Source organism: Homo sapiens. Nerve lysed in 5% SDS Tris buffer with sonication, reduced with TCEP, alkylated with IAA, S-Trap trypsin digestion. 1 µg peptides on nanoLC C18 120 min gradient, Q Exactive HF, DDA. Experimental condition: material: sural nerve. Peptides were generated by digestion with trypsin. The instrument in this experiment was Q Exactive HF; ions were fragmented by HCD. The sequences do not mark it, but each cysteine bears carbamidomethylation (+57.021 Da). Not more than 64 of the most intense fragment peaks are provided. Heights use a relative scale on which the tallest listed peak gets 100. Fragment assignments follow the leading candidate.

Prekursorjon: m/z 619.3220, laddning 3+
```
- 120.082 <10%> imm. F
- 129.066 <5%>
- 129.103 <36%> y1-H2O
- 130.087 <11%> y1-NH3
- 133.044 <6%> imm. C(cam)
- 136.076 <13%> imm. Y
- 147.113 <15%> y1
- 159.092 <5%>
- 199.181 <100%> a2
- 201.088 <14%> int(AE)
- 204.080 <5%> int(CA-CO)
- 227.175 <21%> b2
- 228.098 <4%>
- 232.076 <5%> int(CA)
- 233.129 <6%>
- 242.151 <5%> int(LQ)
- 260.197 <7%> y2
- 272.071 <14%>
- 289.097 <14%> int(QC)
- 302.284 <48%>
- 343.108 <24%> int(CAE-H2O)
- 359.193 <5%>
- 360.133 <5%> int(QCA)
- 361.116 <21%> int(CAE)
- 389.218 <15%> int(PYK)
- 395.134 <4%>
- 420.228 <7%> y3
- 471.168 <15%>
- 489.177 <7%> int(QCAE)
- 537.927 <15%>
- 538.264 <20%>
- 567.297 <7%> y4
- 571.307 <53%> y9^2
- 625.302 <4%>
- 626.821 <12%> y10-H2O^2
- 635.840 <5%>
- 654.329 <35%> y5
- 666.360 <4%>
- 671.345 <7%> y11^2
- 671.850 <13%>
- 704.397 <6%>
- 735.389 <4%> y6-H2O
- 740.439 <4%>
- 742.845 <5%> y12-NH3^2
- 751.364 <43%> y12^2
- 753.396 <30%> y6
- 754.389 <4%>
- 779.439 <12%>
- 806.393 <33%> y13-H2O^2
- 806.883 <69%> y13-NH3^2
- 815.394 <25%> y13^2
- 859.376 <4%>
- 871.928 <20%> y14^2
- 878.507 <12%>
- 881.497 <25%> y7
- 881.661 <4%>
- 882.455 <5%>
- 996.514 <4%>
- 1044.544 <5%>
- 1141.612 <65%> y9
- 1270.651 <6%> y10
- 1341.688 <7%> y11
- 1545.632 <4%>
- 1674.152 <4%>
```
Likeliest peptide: LLQCAEPYKVSFCLK
How sure: confident, 99%
Modifications: only the fixed ones | Elemental formula: C84H134N20O23S2 | Monoisotopic mass: 1854.9372 Da | Cleavages seen: 13 of 14 | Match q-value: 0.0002 | Source protein: Periaxin (PRX, Q9BXM0) | Neutral mass: 1854.944 Da | Order taken from the database: P7-Y8